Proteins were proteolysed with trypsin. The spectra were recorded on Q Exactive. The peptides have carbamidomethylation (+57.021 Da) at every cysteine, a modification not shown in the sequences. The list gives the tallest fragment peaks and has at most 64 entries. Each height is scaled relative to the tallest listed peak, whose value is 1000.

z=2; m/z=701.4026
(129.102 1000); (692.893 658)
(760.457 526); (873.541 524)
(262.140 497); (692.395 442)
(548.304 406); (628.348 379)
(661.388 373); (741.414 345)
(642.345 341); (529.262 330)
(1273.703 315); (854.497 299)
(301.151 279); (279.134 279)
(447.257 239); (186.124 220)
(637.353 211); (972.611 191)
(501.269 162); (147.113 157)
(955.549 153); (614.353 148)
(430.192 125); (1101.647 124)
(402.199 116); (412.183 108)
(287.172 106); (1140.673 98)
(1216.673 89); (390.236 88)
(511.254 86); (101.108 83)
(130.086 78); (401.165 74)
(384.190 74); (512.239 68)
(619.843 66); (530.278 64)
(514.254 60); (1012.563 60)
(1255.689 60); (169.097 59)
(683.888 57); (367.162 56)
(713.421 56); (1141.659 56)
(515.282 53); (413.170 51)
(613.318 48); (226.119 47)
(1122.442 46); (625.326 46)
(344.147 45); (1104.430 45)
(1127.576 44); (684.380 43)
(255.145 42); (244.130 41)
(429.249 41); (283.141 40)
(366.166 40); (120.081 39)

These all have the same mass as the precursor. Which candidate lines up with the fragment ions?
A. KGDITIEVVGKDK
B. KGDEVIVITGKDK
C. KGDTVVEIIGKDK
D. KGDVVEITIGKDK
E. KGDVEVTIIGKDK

Chosen: B (KGDEVIVITGKDK). Matched b and y ions stand at 16 for A, 25 for B, 17 for C, 17 for D and 17 for E.

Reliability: very high, 99%
Identified fragments: 147.113 [y1], 262.140 [y2], 390.236 [y3], 447.257 [y4], 548.304 [y5], 661.388 [y6], 760.457 [y7], 873.541 [y8], 972.611 [y9], 1101.647 [y10], 1216.673 [y11], 1273.703 [y12], 637.353 [y12++], 186.124 [b2], 301.151 [b3], 430.192 [b4], 529.262 [b5], 642.345 [b6], 741.414 [b7], 854.497 [b8], 955.549 [b9], 1012.563 [b10], 1140.673 [b11], 1255.689 [b12], 628.348 [b12++], 129.102 [y1-H2O], 130.086 [y1-NH3], 244.130 [y2-H2O], 429.249 [y4-H2O], 169.097 [b2-NH3], 283.141 [b3-H2O], 412.183 [b4-H2O], 413.170 [b4-NH3], 511.254 [b5-H2O], 512.239 [b5-NH3], 625.326 [b6-NH3], 101.108 [a1], 402.199 [a4], 501.269 [a5], 614.353 [a6], 713.421 [a7], 692.395 [precursor-H2O++], 692.893 [precursor-NH3++], 287.172 [int(TGK)], 344.147 [int(DEV)], 401.165 [int(GDEV)]